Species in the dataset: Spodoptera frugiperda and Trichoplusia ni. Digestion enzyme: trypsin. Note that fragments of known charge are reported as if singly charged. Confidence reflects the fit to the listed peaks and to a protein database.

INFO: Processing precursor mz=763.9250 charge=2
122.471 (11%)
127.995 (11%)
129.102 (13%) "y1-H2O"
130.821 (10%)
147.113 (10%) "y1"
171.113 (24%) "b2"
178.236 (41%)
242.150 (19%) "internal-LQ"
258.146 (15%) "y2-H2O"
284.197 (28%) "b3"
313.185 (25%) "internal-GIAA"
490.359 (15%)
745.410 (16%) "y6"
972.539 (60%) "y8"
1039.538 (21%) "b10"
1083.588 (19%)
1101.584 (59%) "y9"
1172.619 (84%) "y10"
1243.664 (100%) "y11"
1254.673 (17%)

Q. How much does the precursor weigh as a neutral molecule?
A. Multiplying (m/z − 1.00728) by 2 gives a neutral mass of 1525.835 Da.

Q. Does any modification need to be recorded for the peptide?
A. None.

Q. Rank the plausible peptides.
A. IGIAAENLQELVEK (99%)

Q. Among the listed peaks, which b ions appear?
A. b2, b3 and b10.

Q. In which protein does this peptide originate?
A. DNAation factor subunit beta (LOC113492117, A0A7E5VAC7, Trichoplusia ni), residues 16 to 29.